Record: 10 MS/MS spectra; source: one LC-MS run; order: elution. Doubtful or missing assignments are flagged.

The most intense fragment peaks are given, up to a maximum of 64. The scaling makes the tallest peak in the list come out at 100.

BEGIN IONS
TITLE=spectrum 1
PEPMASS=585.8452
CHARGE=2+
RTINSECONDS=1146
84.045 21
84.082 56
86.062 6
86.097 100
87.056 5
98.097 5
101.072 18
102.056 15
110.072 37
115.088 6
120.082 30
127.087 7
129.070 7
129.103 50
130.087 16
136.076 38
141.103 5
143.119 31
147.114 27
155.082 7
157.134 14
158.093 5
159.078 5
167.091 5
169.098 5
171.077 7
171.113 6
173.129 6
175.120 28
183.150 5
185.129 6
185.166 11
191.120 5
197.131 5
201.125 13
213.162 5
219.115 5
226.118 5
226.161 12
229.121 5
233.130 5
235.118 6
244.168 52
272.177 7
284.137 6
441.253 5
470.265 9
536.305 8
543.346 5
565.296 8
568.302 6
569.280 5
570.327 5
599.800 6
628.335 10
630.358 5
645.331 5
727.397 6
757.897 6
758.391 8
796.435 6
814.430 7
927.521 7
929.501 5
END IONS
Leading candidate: VK(me)GDVDVSLPK - good, 85%
Mods: methylation on K2
Theoretical neutral mass: 1169.6656 Da
Mass error: +8.8 ppm
Precursor neutral mass: 1169.676 Da
Peak assignments: 84.082 = imm K-NH3, 86.097 = imm L/I, 129.103 = y1-H2O+, 130.087 = y1-NH3+, 147.114 = y1+, 244.168 = y2+, 272.177 = y5++, 536.305 = y10++, 543.346 = y5+, 628.335 = b6+, 727.397 = b7+, 796.435 = b8-H2O+, 814.430 = b8+, 927.521 = b9+, 929.501 = y9+

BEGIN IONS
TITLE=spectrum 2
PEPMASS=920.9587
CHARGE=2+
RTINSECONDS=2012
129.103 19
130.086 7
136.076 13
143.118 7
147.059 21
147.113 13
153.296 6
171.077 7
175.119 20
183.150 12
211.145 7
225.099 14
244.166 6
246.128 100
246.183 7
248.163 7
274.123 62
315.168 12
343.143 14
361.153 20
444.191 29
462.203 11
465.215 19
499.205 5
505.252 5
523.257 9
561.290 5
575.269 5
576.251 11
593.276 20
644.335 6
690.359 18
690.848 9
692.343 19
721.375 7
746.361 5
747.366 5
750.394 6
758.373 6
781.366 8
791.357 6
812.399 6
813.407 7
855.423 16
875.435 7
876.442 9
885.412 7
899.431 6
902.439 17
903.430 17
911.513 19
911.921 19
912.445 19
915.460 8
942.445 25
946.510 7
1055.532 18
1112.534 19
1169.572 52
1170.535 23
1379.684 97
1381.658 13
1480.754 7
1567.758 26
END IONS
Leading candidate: (carb)-MVSTPIGGLSYVQGC(cam)TK - fair, 80%
Precursor neutral mass: 1839.903 Da
Peak assignments: 129.103 = y1-H2O+, 130.086 = y1-NH3+, 136.076 = imm Y, 147.059 = a1+, 147.113 = y1+, 183.150 = int. PI-CO, 211.145 = int. PI, 246.128 = a2+, 248.163 = y2+, 274.123 = b2+, 315.168 = int. GGLS, 343.143 = b3-H2O+, 361.153 = b3+, 444.191 = b4-H2O+, 462.203 = b4+, 465.215 = y4+, 575.269 = y5-H2O+, 576.251 = y5-NH3+, 593.276 = y5+, 690.359 = y13++, 692.343 = y6+, 855.423 = y7+, 912.445 = precursor-NH3++, 942.445 = y8+, 1055.532 = y9+, 1112.534 = y10+, 1169.572 = y11+, 1379.684 = y13+, 1480.754 = y14+, 1567.758 = y15+

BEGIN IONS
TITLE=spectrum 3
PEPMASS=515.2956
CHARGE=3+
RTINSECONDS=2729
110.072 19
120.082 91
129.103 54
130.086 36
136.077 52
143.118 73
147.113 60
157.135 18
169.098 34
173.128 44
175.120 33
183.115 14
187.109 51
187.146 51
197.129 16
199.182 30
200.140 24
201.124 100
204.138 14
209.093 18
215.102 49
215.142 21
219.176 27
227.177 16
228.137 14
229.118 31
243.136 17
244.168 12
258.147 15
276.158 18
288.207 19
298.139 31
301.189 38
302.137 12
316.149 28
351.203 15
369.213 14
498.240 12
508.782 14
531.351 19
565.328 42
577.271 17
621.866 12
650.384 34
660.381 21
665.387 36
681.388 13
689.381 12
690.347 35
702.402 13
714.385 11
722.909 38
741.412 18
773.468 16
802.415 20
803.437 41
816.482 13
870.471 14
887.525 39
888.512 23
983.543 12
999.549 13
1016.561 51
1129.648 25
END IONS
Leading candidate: VDSLLENLEK(me)IEK - good, 85%
Mods: methylation on K10
Theoretical neutral mass: 1542.8505 Da
Mass error: +9.4 ppm
Precursor neutral mass: 1542.865 Da
Peak assignments: 129.103 = y1-H2O+, 130.086 = y1-NH3+, 147.113 = y1+, 187.109 = a2+, 215.102 = b2+, 258.147 = y2-H2O+, 276.158 = y2+, 298.139 = int. DSL-H2O, 302.137 = b3+, 316.149 = int. DSL, 508.782 = y8++, 531.351 = y4+, 565.328 = y9++, 621.866 = y10++, 660.381 = y5+, 665.387 = y11++, 714.385 = y12-NH3++, 722.909 = y12++, 773.468 = y6+, 887.525 = y7+, 999.549 = y8-NH3+, 1016.561 = y8+, 1129.648 = y9+

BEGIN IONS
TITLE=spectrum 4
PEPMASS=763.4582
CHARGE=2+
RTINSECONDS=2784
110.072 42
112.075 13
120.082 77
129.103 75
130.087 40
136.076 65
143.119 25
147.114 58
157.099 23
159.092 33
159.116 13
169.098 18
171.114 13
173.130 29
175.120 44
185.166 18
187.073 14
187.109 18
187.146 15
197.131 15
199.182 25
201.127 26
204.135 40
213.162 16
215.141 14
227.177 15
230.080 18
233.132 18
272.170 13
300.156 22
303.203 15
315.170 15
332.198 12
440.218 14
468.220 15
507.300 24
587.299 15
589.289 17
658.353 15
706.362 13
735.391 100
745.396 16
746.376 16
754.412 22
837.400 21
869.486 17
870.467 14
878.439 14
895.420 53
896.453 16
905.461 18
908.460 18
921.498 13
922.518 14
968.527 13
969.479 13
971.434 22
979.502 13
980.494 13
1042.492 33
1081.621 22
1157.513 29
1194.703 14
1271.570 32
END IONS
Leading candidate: GELANE(me)VK(me)VLLQGK - good, 85%
Mods: methylation on E6 and methylation on K8
Theoretical neutral mass: 1524.8875 Da
Mass error: +9.4 ppm
Precursor neutral mass: 1524.902 Da
Peak assignments: 129.103 = y1-H2O+, 130.087 = y1-NH3+, 147.114 = y1+, 187.073 = b2+, 187.109 = y2-NH3+, 204.135 = y2+, 300.156 = b3+, 315.170 = y3-NH3+, 332.198 = y3+, 869.486 = b8+, 968.527 = b9+, 1081.621 = b10+, 1194.703 = b11+

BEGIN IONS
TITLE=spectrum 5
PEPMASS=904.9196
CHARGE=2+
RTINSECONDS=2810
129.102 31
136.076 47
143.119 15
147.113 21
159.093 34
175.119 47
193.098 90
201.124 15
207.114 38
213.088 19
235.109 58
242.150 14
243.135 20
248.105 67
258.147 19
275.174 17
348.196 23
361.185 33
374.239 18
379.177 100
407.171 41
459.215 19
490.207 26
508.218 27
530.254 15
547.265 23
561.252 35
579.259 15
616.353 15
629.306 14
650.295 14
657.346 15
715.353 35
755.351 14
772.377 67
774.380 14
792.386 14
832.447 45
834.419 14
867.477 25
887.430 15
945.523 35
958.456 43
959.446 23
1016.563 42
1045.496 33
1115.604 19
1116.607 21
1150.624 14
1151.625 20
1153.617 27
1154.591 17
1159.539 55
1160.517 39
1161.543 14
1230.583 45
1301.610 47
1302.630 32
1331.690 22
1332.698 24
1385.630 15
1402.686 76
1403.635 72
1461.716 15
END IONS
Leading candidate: (cam)-YWTAANSWGPAWGER - fair, 75%
Precursor neutral mass: 1807.825 Da
Peak assignments: 136.076 = imm Y, 159.093 = imm W, 175.119 = y1+, 193.098 = a1+, 361.185 = y3+, 379.177 = a2+, 407.171 = b2+, 490.207 = b3-H2O+, 508.218 = b3+, 547.265 = y4+, 561.252 = b4-H2O+, 579.259 = b4+, 650.295 = b5+, 715.353 = y6+, 755.351 = y7-NH3+, 772.377 = y7+, 958.456 = y8+, 1045.496 = y9+, 1159.539 = y10+, 1230.583 = y11+, 1301.610 = y12+, 1385.630 = y13-NH3+

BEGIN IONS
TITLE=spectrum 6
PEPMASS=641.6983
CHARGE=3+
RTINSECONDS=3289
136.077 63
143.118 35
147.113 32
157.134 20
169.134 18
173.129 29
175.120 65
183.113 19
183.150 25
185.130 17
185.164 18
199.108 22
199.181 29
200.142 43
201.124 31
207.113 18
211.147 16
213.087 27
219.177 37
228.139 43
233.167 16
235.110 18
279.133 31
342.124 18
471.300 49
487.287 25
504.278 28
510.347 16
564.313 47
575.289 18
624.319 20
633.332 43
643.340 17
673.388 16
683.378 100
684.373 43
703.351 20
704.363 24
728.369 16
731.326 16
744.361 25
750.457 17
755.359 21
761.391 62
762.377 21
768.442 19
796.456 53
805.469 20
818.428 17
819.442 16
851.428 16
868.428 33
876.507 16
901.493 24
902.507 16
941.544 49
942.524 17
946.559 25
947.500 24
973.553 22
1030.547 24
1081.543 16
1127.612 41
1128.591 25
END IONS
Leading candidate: unassigned
Precursor neutral mass: 1922.073 Da

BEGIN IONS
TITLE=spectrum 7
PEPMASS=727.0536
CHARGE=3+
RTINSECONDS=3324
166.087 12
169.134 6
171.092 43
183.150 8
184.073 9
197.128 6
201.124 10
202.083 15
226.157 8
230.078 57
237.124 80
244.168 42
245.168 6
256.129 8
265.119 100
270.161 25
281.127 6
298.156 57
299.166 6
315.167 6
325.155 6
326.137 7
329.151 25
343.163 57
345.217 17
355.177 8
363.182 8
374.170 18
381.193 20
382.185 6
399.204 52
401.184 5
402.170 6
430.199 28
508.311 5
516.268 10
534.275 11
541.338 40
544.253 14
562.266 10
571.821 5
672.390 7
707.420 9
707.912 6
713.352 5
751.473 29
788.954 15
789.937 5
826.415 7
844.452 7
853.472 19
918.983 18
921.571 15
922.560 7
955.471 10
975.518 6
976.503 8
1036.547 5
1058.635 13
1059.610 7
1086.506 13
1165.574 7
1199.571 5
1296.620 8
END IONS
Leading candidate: NDLMEYAK(fo)QHGIPIPVTPK - good, 90%
Mods: formylation on K8
Theoretical neutral mass: 2178.1143 Da
Mass error: +11.3 ppm
Precursor neutral mass: 2178.139 Da
Peak assignments: 202.083 = a2+, 226.157 = y2-H2O+, 230.078 = b2+, 244.168 = y2+, 315.167 = a3+, 325.155 = b3-H2O+, 326.137 = b3-NH3+, 343.163 = b3+, 345.217 = y3+, 508.311 = int. PIPVT, 541.338 = y5+, 707.420 = y13++, 751.473 = y7+, 788.954 = y14++, 844.452 = y15-H2O++, 853.472 = y15++, 918.983 = y16++, 921.571 = y9+, 975.518 = y17++, 1058.635 = y10+

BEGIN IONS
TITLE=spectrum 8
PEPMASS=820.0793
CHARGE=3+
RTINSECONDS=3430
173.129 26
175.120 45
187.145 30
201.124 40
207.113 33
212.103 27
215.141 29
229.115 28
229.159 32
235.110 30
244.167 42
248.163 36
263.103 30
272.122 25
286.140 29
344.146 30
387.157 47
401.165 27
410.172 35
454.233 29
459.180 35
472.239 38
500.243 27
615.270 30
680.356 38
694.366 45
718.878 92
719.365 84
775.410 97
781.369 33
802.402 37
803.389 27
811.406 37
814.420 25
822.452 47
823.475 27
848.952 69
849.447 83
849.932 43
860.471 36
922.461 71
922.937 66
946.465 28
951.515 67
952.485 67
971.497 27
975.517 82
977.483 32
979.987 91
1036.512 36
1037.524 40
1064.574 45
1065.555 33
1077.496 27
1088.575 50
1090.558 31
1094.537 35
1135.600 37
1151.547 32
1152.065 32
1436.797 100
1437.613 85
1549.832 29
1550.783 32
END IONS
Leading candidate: GVDDLDFFIGDEAIEK(me)PTYATK - fair, 65%; alternatively GVDDLDFFIGDEAIE(me)KPTYATK - speculative, 20%
Precursor neutral mass: 2457.216 Da
Peak assignments for the first candidate: 248.163 = y2+, 272.122 = b3+, 286.140 = int. IGD, 344.146 = int. DDL, 387.157 = b4+, 410.172 = int. DFF, 472.239 = a5+, 500.243 = b5+, 615.270 = b6+, 680.356 = y6+, 718.878 = y13++, 775.410 = y14++, 848.952 = y15++, 849.447 = y15++ 13C, 922.461 = y16++, 951.515 = y8+, 971.497 = y17-NH3++, 979.987 = y17++, 1151.547 = y20++, 1549.832 = y14+

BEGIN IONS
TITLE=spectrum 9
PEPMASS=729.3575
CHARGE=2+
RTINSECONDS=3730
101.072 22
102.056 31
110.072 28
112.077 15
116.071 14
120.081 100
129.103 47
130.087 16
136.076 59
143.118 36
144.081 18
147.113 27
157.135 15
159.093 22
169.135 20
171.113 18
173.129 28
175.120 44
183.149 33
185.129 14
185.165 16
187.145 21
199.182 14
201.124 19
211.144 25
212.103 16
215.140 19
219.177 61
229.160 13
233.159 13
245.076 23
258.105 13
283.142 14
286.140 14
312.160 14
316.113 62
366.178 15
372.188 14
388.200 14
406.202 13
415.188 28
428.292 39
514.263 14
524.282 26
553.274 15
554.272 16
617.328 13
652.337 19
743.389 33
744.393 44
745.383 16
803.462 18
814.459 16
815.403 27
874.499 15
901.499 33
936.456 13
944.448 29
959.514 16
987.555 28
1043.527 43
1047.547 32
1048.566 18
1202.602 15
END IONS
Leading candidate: (fo)-SEAVVEYVFSGSR - good, 85%
Mods: formylation on the N-terminus
Theoretical neutral mass: 1456.6834 Da
Mass error: +11.7 ppm
Precursor neutral mass: 1456.700 Da
Peak assignments: 102.056 = imm E, 120.081 = imm F, 136.076 = imm Y, 175.120 = y1+, 245.076 = b2+, 316.113 = b3+, 388.200 = y4-H2O+, 406.202 = y4+, 415.188 = b4+, 553.274 = y5+, 652.337 = y6+, 815.403 = y7+, 944.448 = y8+, 1043.527 = y9+

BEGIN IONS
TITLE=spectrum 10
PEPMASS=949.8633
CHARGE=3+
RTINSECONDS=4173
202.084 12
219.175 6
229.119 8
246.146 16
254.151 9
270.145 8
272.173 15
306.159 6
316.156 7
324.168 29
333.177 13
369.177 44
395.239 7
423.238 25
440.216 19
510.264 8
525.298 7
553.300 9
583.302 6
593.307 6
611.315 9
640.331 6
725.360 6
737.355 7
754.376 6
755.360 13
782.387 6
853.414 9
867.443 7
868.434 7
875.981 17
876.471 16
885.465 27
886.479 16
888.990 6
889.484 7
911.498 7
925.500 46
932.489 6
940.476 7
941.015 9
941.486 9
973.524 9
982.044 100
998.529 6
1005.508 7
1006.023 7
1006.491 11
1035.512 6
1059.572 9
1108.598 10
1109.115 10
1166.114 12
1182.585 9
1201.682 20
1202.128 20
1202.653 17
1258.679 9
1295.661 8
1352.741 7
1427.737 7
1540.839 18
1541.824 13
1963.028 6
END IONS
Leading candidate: VSHVSTGGGASLELLE(me)GK(me)VLPGVDALSNI - good, 85%
Mods: methylation on E16 and methylation on K18
Theoretical neutral mass: 2846.5389 Da
Mass error: +10.2 ppm
Precursor neutral mass: 2846.568 Da
Peak assignments: 202.084 = int. SN, 229.119 = y2-NH3+, 246.146 = y2+, 254.151 = int. PGV, 306.159 = b6++, 316.156 = y3-NH3+, 324.168 = b3+, 333.177 = y3+, 369.177 = int. PGVD, 395.239 = a4+, 423.238 = b4+, 440.216 = int. PGVDA, 510.264 = b5+, 553.300 = int. PGVDAL, 593.307 = b6-H2O+, 611.315 = b6+, 725.360 = b8+, 782.387 = b9+, 853.414 = b10+, 867.443 = y9-H2O+, 868.434 = y9-NH3+, 875.981 = b18++, 885.465 = y9+, 889.484 = y17-NH3++, 925.500 = b19++, 973.524 = b20-NH3++, 982.044 = b20++, 1035.512 = b12-H2O+, 1108.598 = b23++, 1166.114 = b24++, 1182.585 = b13+, 1295.661 = b14+

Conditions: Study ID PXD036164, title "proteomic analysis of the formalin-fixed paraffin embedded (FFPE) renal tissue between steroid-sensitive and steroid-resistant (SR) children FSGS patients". The sample originates from Homo sapiens. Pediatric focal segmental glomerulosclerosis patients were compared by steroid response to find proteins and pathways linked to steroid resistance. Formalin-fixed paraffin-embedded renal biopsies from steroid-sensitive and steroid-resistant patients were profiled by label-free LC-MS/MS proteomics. FFPE sections deparaffinized (xylene, ethanol series), lysed/reduced/alkylated at 99°C, trypsin digested, C18 desalted; EASY-nLC 1200 C18 75 min gradient on Q Exactive HF-X, DDA, HCD. Recorded for this sample: material: kidney biopsy, formalin-fixed paraffin-embedded; clinical group: focal segmental glomerulosclerosis (children). Cleavage enzyme: trypsin. The method of fragmentation was HCD.